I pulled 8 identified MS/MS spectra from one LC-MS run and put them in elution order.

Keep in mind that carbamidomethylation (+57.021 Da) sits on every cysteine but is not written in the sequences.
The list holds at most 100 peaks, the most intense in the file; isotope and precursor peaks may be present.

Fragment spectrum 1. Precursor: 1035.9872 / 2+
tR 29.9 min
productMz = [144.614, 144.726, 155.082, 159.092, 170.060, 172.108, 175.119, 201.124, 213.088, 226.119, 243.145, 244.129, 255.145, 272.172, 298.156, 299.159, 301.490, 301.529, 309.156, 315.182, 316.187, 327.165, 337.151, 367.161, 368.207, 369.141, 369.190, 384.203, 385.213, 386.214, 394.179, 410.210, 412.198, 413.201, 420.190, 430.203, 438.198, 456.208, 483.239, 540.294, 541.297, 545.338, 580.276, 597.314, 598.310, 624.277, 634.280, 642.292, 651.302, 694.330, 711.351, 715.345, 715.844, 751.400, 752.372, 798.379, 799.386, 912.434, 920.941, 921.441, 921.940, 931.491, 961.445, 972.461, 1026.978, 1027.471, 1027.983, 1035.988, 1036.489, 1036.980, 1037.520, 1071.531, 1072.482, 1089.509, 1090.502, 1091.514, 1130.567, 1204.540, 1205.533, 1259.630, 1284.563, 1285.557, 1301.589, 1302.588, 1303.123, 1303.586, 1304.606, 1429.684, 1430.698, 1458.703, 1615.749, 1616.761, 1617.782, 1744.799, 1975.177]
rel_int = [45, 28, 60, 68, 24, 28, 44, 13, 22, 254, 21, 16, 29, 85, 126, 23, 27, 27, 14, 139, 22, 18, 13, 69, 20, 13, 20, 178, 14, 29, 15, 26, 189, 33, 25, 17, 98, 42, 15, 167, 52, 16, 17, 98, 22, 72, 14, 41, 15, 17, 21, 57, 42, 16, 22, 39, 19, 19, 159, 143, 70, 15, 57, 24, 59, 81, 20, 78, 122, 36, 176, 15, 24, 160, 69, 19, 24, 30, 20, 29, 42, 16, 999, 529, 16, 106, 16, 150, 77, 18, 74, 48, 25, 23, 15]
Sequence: ETPGAWKPDQYSNPNNPR
Reliability: high
PTMs: none
Intensity explained: 79%
From protein: Cystathionine beta-synthase (OGH68_14155, A0ABY6I955)
Position in protein: 138-155
Protein's organism: Streptomyces peucetius
Precursor neutral mass: 2069.960 Da
Ions assigned: 175.119 y1, 272.172 y2, 386.214 y3, 597.314 y5, 711.351 y6, 798.379 y7, 961.445 y8, 1089.509 y9, 1204.540 y10, 1301.589 y11, 651.302 y11^2, 1429.684 y12, 715.345 y12^2, 1615.749 y13, 920.941 y16^2, 456.208 b5, 642.292 b6, 255.145 y2-NH3, 368.207 y3-H2O, 369.190 y3-NH3, 483.239 y4-NH3, 580.276 y5-NH3, 694.330 y6-NH3, 1072.482 y9-NH3, 1284.563 y11-NH3, 912.434 y16-NH3^2, 213.088 b2-H2O, 367.161 b4-H2O, 438.198 b5-H2O, 624.277 b6-H2O, 752.372 b7-H2O, 1026.978 precursor-H2O^2, 1027.471 precursor-NH3^2, 1035.988 precursor^2, 155.082 internal PG, 226.119 internal PGA, 315.182 internal WK, 327.165 internal TPGA, 412.198 internal PGAW, 540.294 internal PGAWK, 159.092 imm. W, 316.187 internal WK M+1, 413.201 internal PGAW M+1, 541.297 internal PGAWK M+1, 715.844 y12^2 M+1, 799.386 y7 M+1, 921.441 y16^2 M+1, 921.940 y16^2 M+2, 1036.489 precursor^2 M+1, 1205.533 y10 M+1, 1285.557 y11-NH3 M+1, 1302.588 y11 M+1, 1303.586 y11 M+2, 1430.698 y12 M+1, 1616.761 y13 M+1

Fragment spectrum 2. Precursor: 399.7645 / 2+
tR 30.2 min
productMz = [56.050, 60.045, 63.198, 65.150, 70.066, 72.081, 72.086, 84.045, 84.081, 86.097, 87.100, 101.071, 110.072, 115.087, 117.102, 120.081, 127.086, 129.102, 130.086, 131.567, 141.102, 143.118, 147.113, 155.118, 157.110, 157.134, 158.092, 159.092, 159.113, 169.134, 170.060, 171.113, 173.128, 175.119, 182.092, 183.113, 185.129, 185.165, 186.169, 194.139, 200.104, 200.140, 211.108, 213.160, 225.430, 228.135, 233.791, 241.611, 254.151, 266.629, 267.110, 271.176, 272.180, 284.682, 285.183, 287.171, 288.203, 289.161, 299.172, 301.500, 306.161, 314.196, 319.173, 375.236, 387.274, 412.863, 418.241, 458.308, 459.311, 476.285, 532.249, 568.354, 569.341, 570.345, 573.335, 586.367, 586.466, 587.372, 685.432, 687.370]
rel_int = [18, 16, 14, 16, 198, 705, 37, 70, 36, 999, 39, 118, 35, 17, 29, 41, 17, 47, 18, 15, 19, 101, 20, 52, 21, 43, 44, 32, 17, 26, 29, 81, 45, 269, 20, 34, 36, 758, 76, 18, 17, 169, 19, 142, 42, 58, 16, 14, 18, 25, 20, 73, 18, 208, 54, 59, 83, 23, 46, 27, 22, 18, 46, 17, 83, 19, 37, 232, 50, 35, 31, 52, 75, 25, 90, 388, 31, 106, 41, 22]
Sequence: LVQAVIR
Reliability: high
PTMs: none
Intensity explained: 72%
From protein: FxSxx-COOH system tetratricopeptide repeat protein (fxsT, A0ABY6I2X8)
Position in protein: 810-816
Protein's organism: Streptomyces peucetius
Precursor neutral mass: 797.514 Da
Ions assigned: 175.119 y1, 288.203 y2, 387.274 y3, 458.308 y4, 586.367 y5, 685.432 y6, 213.160 b2, 157.110 y1-H2O, 158.092 y1-NH3, 271.176 y2-NH3, 569.341 y5-NH3, 185.165 a2, 143.118 internal AV-CO, 171.113 internal AV, 200.104 internal QA, 200.140 internal VQ-CO, 228.135 internal VQ, 299.172 internal VQA, 72.081 imm. V, 84.045 imm. Q-NH3, 86.097 imm. L/I, 101.071 imm. Q, 87.100 imm. L/I M+1, 186.169 a2 M+1, 272.180 y2-NH3 M+1, 459.311 y4 M+1, 570.345 y5-NH3 M+1, 587.372 y5 M+1

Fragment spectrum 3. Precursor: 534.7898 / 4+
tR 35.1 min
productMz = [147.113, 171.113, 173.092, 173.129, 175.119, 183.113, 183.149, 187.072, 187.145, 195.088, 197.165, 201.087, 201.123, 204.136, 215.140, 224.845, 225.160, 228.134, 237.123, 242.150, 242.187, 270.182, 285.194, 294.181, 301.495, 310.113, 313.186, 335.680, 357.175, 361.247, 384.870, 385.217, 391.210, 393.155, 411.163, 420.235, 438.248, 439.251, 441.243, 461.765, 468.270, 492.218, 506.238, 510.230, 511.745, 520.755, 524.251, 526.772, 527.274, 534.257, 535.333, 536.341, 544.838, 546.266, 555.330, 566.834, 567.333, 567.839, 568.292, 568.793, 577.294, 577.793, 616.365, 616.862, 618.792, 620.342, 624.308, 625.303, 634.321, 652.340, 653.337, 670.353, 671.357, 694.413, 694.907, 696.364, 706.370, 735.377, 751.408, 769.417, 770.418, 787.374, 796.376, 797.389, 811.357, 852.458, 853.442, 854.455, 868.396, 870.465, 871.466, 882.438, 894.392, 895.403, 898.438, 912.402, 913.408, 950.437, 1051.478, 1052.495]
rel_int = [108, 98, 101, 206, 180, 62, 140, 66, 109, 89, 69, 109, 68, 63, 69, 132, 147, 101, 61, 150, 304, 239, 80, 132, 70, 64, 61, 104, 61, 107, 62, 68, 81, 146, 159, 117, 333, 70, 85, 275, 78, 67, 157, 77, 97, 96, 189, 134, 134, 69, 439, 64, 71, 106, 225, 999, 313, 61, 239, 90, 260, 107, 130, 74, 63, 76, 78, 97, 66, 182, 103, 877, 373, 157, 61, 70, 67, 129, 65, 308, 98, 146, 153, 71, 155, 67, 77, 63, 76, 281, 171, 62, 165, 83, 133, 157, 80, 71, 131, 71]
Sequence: LKAEVSHTADTITVDGHTIK
Reliability: fairly high
PTMs: none
Intensity explained: 34%
From protein: Type I glyceraldehyde-3-phosphate dehydrogenase (gap, A0ABY6I3E6)
Position in protein: 55-74
Protein's organism: Streptomyces peucetius
Precursor neutral mass: 2135.130 Da
Ions assigned: 147.113 y1, 361.247 y3, 555.330 y5, 670.353 y6, 335.680 y6^2, 769.417 y7, 385.217 y7^2, 870.465 y8, 242.187 b2, 526.772 b10^2, 577.294 b11^2, 652.340 y6-H2O, 751.408 y7-H2O, 852.458 y8-H2O, 853.442 y8-NH3, 225.160 b2-NH3, 568.292 b11-H2O^2, 310.113 internal DGH, 411.163 internal DGHT, 527.274 b10^2 M+1, 568.793 b11-H2O^2 M+1, 577.793 b11^2 M+1, 653.337 y6-H2O M+1, 671.357 y6 M+1, 770.418 y7 M+1, 871.466 y8 M+1
Likely interfering peptide: IQAAGITYYADPHGK (3+), giving 204.136 y2, 242.150 b2, 313.186 b3, 438.248 y4, 441.243 b5, 624.308 y6, 787.374 y7, 950.437 y8

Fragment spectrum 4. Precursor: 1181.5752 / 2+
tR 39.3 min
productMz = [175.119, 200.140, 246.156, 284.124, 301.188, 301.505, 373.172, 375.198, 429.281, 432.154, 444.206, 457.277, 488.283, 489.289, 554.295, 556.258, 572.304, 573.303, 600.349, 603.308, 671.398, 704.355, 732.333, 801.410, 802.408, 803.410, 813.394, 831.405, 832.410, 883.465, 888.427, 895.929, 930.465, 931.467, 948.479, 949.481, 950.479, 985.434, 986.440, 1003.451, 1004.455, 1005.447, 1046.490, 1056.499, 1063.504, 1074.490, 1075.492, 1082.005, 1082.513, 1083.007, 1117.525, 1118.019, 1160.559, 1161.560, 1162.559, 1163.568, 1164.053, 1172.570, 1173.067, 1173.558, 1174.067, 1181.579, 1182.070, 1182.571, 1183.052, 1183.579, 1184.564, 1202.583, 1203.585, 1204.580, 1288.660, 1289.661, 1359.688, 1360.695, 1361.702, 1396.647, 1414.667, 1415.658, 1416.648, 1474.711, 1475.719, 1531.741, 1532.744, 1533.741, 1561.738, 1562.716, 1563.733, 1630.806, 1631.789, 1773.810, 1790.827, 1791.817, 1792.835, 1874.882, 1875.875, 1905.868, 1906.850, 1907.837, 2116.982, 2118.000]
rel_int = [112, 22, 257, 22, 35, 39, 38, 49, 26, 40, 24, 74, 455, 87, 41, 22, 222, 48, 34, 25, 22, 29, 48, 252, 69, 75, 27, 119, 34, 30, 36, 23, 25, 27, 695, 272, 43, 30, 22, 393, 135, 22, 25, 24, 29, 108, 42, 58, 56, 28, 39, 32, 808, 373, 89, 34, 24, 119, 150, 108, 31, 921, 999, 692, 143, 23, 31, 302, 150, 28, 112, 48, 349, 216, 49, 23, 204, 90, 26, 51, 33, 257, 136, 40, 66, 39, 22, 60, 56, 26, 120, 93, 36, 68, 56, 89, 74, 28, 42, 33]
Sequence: KATGVDCVGDAKPDFPTDLEAR
Reliability: high
PTMs: only the fixed ones
Intensity explained: 91%
From protein: ABC transporter substrate-binding protein (OGH68_23870, A0ABY6IDD0)
Position in protein: 405-426
Protein's organism: Streptomyces peucetius
Precursor neutral mass: 2361.136 Da
Ions assigned: 175.119 y1, 246.156 y2, 375.198 y3, 488.283 y4, 603.308 y5, 704.355 y6, 801.410 y7, 948.479 y8, 1063.504 y9, 1160.559 y10, 1288.660 y11, 1359.688 y12, 1474.711 y13, 1531.741 y14, 1630.806 y15, 1790.827 y16, 895.929 y16^2, 1905.868 y17, 1082.005 y20^2, 1117.525 y21^2, 200.140 b2, 301.188 b3, 457.277 b5, 572.304 b6, 732.333 b7, 831.405 b8, 888.427 b9, 1003.451 b10, 1074.490 b11, 1202.583 b12, 1414.667 b14, 1561.738 b15, 2116.982 b20, 930.465 y8-H2O, 1046.490 y9-NH3, 1773.810 y16-NH3, 554.295 b6-H2O, 813.394 b8-H2O, 985.434 b10-H2O, 1184.564 b12-H2O, 1396.647 b14-H2O, 429.281 a5, 803.410 a8, 1533.741 a15, 1172.570 precursor-H2O^2, 1181.579 precursor^2, 373.172 internal TGVD, 432.154 internal GVDC, 556.258 internal PTDLE, 489.289 y4 M+1, 573.303 b6 M+1, 802.408 y7 M+1, 832.410 b8 M+1, 931.467 y8-H2O M+1, 949.481 y8 M+1, 950.479 y8 M+2, 986.440 b10-H2O M+1, 1004.455 b10 M+1, 1075.492 b11 M+1, 1082.513 y20^2 M+1, 1083.007 y20^2 M+2, 1118.019 y21^2 M+1, 1161.560 y10 M+1, 1162.559 y10 M+2, 1163.568 y10 M+3, 1173.067 precursor-H2O^2 M+1, 1182.070 precursor^2 M+1, 1182.571 precursor^2 M+2, 1203.585 b12 M+1, 1204.580 b12 M+2, 1289.661 y11 M+1, 1360.695 y12 M+1, 1361.702 y12 M+2, 1475.719 y13 M+1, 1532.744 y14 M+1, 1791.817 y16 M+1, 2118.000 b20 M+1

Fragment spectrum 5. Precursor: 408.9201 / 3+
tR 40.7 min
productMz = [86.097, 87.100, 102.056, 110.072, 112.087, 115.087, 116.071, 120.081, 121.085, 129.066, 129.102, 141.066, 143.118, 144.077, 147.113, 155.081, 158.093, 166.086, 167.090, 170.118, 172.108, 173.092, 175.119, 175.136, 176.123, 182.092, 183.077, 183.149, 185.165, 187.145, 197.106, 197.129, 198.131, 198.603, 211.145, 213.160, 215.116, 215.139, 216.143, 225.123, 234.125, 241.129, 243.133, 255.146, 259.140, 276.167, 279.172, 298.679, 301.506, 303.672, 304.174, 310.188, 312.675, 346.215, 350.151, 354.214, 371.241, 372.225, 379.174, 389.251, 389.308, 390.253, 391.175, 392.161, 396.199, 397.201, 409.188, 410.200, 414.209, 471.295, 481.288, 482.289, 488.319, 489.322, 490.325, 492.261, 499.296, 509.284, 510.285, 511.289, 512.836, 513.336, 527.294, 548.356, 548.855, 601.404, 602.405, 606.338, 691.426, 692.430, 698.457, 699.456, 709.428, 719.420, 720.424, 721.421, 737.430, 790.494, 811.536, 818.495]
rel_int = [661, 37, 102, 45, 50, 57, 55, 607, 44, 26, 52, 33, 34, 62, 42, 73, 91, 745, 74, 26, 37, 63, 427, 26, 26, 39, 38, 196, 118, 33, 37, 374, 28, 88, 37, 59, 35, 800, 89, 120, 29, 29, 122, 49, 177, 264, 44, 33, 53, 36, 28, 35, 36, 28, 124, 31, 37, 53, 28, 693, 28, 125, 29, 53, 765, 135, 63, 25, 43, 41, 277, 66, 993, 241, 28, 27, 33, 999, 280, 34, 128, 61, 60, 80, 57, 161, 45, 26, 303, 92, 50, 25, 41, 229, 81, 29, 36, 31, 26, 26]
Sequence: EAGRLPIVLTR
Reliability: high
PTMs: none
Intensity explained: 71%
Precursor neutral mass: 1223.738 Da
Ions assigned: 175.119 y1, 276.167 y2, 389.251 y3, 488.319 y4, 601.404 y5, 698.457 y6, 811.536 y7, 512.836 y9^2, 548.356 y10^2, 414.209 b4, 527.294 b5, 312.675 b6^2, 737.430 b7, 158.093 y1-NH3, 259.140 y2-NH3, 371.241 y3-H2O, 372.225 y3-NH3, 471.295 y4-NH3, 183.077 b2-H2O, 396.199 b4-H2O, 198.603 b4-H2O^2, 509.284 b5-H2O, 255.146 b5-H2O^2, 606.338 b6-H2O, 303.672 b6-H2O^2, 719.420 b7-H2O, 818.495 b8-H2O, 102.056 a1, 173.092 a2, 499.296 a5, 129.066 internal AG, 183.149 internal LP-CO, 185.165 internal IV-CO, 187.145 internal LT-CO, 197.129 internal LT-H2O, 211.145 internal LP, 213.160 internal IV, 215.139 internal LT, 86.097 imm. L/I, 112.087 imm. R-NH3, 87.100 imm. L/I M+1, 176.123 y1 M+1, 198.131 internal LT-H2O M+1, 216.143 internal LT M+1, 304.174 b6-H2O^2 M+1, 390.253 y3 M+1, 397.201 b4-H2O M+1, 489.322 y4 M+1, 490.325 y4 M+2, 510.285 b5-H2O M+1, 511.289 b5-H2O M+2, 513.336 y9^2 M+1, 548.855 y10^2 M+1, 602.405 y5 M+1, 699.456 y6 M+1, 720.424 b7-H2O M+1, 721.421 b7-H2O M+2

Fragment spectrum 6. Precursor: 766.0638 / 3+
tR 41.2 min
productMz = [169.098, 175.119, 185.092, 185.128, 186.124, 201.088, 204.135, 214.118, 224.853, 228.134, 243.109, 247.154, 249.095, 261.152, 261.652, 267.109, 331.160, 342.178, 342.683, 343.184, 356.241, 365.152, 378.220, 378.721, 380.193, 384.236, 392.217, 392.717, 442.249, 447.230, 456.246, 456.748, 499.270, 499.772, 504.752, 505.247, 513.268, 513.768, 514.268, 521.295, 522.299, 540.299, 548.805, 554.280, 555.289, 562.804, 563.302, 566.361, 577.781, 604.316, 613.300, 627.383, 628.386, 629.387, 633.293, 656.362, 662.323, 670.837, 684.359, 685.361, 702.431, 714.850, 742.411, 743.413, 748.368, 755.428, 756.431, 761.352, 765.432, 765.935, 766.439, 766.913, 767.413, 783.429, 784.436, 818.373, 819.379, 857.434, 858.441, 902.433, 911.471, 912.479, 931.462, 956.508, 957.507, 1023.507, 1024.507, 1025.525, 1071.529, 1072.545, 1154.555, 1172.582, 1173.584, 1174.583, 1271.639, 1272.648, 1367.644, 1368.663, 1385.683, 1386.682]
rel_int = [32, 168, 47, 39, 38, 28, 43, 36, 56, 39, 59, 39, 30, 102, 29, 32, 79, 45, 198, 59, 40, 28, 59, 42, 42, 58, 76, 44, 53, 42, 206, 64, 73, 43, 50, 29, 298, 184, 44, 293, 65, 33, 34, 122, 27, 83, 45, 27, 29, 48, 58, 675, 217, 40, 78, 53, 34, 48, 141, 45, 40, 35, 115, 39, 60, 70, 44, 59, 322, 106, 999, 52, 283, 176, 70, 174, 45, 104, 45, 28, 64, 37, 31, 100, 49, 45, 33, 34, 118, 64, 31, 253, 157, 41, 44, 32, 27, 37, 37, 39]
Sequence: RQVHYVQNVTDVDDPLLER
Reliability: high
PTMs: none
Intensity explained: 61%
From protein: L-cysteine:1D-myo-inositol 2-amino-2-deoxy-alpha-D-glucopyranoside ligase (mshC, A0ABY6I669)
Position in protein: 74-92
Protein's organism: Streptomyces peucetius
Precursor neutral mass: 2295.170 Da
Ions assigned: 175.119 y1, 627.383 y5, 742.411 y6, 857.434 y7, 956.508 y8, 1071.529 y9, 1172.582 y10, 1271.639 y11, 1385.683 y12, 384.236 b3, 521.295 b4, 261.152 b4^2, 684.359 b5, 342.683 b5^2, 783.429 b6, 392.217 b6^2, 456.246 b7^2, 1025.525 b8, 513.268 b8^2, 562.804 b9^2, 670.837 b11^2, 1154.555 y10-H2O, 577.781 y10-H2O^2, 1368.663 y12-NH3, 748.368 y13-H2O^2, 504.752 b8-NH3^2, 604.316 b10-H2O^2, 662.323 b11-NH3^2, 931.462 b16-H2O^2, 356.241 a3, 656.362 a5, 755.428 a6, 186.124 internal NV-CO, 214.118 internal NV, 228.134 internal QV, 243.109 internal QN, 342.178 internal VQN, 499.270 internal VHYV, 261.652 b4^2 M+1, 343.184 b5^2 M+1, 392.717 b6^2 M+1, 456.748 b7^2 M+1, 513.768 b8^2 M+1, 514.268 b8^2 M+2, 522.299 b4 M+1, 563.302 b9^2 M+1, 628.386 y5 M+1, 629.387 y5 M+2, 685.361 b5 M+1, 743.413 y6 M+1, 756.431 a6 M+1, 784.436 b6 M+1, 858.441 y7 M+1, 957.507 y8 M+1, 1173.584 y10 M+1, 1174.583 y10 M+2, 1272.648 y11 M+1, 1386.682 y12 M+1

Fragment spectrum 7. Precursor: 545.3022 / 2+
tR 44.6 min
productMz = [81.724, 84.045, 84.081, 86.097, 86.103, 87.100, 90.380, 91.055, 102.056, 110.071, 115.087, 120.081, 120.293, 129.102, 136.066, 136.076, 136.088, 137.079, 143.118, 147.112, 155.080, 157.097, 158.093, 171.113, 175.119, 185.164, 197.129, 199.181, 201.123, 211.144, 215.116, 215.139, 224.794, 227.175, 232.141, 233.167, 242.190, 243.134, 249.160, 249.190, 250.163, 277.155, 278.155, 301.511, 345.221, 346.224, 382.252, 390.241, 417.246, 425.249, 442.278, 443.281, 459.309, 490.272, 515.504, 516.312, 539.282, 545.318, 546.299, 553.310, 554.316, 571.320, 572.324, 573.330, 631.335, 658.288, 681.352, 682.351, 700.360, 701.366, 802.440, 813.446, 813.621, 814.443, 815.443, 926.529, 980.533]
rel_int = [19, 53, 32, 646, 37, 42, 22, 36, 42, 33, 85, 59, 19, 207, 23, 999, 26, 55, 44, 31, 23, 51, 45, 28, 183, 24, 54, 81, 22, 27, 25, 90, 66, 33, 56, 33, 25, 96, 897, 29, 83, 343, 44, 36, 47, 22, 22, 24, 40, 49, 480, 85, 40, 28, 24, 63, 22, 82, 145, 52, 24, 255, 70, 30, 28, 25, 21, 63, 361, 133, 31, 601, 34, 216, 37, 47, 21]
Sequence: YLLEEPLGR
Reliability: high
PTMs: none
Intensity explained: 80%
From protein: non-specific serine/threonine protein kinase (OGH68_13540, A0ABY6I5Y5)
Position in protein: 8-16
Protein's organism: Streptomyces peucetius
Precursor neutral mass: 1088.590 Da
Ions assigned: 175.119 y1, 232.141 y2, 345.221 y3, 442.278 y4, 571.320 y5, 700.360 y6, 813.446 y7, 926.529 y8, 277.155 b2, 390.241 b3, 158.093 y1-NH3, 215.116 y2-NH3, 425.249 y4-NH3, 553.310 y5-H2O, 682.351 y6-H2O, 249.160 a2, 143.118 internal LG-CO, 171.113 internal LG, 199.181 internal LL-CO, 211.144 internal PL, 215.139 internal LE-CO, 227.175 internal LL, 243.134 internal LE, 84.045 imm. E-H2O, 86.097 imm. L/I, 102.056 imm. E, 136.076 imm. Y, 87.100 imm. L/I M+1, 137.079 imm. Y M+1, 250.163 a2 M+1, 278.155 b2 M+1, 346.224 y3 M+1, 443.281 y4 M+1, 554.316 y5-H2O M+1, 572.324 y5 M+1, 573.330 y5 M+2, 701.366 y6 M+1, 814.443 y7 M+1, 815.443 y7 M+2

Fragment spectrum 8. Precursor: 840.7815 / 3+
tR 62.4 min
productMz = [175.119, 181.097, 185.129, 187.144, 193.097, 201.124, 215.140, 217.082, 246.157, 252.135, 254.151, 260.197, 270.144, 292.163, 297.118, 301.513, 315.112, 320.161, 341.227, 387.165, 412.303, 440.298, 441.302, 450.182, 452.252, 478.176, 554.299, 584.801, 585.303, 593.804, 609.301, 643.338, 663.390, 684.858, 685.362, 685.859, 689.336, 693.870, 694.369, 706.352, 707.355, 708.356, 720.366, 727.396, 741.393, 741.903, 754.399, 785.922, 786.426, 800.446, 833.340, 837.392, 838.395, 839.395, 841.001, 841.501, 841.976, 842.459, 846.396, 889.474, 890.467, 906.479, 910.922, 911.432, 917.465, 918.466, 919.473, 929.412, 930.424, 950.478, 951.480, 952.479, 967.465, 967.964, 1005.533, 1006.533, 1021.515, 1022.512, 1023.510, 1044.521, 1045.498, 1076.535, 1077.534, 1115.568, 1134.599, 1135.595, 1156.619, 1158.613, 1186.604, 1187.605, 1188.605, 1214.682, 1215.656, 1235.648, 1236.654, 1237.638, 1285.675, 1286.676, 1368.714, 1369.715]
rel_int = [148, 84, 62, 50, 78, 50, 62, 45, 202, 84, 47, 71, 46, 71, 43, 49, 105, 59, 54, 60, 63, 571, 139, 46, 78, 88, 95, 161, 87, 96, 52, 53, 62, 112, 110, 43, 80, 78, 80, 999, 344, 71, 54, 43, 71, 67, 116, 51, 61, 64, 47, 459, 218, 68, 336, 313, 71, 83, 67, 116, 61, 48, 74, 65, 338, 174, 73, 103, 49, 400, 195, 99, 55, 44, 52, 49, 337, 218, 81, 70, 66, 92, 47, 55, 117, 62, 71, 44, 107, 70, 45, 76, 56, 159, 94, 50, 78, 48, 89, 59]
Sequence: RIAVPGCYPTAVTLALMPAYEAR
Reliability: fairly high
PTMs: only the fixed ones
Intensity explained: 73%
Precursor neutral mass: 2519.323 Da
Ions assigned: 175.119 y1, 246.157 y2, 609.301 y5, 706.352 y6, 837.392 y7, 950.478 y8, 1021.515 y9, 1134.599 y10, 1235.648 y11, 341.227 b3, 440.298 b4, 754.399 b7, 917.465 b8, 1115.568 b10, 1186.604 b11, 593.804 b11^2, 1285.675 b12, 643.338 b12^2, 693.870 b13^2, 785.922 b15^2, 842.459 b16^2, 694.369 y13-H2O^2, 584.801 b11-H2O^2, 1368.714 b13-H2O, 684.858 b13-H2O^2, 741.393 b14-H2O^2, 412.303 a4, 889.474 a8, 1158.613 a11, 185.129 internal IA, 187.144 internal TL-CO, 201.124 internal VT, 215.140 internal TL, 252.135 internal PTA-H2O, 254.151 internal VPG, 270.144 internal PTA, 315.112 internal PGC, 478.176 internal PGCY, 441.302 b4 M+1, 585.303 b11-H2O^2 M+1, 685.362 b13-H2O^2 M+1, 685.859 b13-H2O^2 M+2, 707.355 y6 M+1, 708.356 y6 M+2, 786.426 b15^2 M+1, 838.395 y7 M+1, 839.395 y7 M+2, 918.466 b8 M+1, 919.473 b8 M+2, 951.480 y8 M+1, 952.479 y8 M+2, 1022.512 y9 M+1, 1023.510 y9 M+2, 1135.595 y10 M+1, 1187.605 b11 M+1, 1188.605 b11 M+2, 1236.654 y11 M+1, 1286.676 b12 M+1, 1369.715 b13-H2O M+1

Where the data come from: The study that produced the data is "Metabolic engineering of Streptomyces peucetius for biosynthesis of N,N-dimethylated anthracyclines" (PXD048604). Sample organism: Streptomyces peucetius subsp. caesius. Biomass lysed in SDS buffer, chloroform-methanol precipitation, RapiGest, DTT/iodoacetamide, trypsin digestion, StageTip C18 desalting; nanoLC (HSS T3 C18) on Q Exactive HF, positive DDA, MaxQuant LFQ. Digest: trypsin. Instrument and fragmentation method: Q Exactive HF, HCD.